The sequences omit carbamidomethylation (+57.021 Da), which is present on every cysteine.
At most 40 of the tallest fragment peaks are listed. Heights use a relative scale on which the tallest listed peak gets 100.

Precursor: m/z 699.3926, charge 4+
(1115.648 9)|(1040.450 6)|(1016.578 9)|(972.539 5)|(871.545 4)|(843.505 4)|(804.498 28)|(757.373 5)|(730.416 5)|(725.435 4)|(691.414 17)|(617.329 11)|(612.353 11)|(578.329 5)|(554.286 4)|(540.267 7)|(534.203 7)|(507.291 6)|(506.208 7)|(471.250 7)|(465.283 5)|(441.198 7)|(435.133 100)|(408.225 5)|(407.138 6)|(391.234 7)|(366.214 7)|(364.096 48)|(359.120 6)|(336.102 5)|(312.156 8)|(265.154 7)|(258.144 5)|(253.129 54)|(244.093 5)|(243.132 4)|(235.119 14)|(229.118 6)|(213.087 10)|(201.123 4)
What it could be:
  LPPNVVAIPDVVEAADGADILIFVIPH - 0.90
Formula: C131H208N30O37 | Matched intensity: 42% | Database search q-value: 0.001 | Source protein: Glycerol-3-phosphate dehydrogenase [NAD(+)] (Gpdh, O96558) | Residues: 70-96
Explained peaks:
- y2-H2O, 235.12
- int. ADG, 244.09
- y2, 253.13
- int. PDV, 312.16
- int. DGAD, 359.12
- y3, 366.21
- int. PPNV, 408.23
- y4, 465.28
- int. PPNVV, 507.29
- int. PDVVE, 540.27
- int. PPNVVA, 578.33
- y5, 612.35
- b7, 691.41
- y6, 725.44
- b8, 804.50
- b10, 1016.58
- b11, 1115.65

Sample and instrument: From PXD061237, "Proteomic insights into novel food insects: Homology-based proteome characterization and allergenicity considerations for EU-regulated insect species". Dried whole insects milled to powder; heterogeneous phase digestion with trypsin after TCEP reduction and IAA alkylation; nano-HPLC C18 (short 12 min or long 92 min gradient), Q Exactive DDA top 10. Sample conditions: material: dried whole insect powder. Proteolytic enzyme: trypsin. Recorded on Q Exactive HF.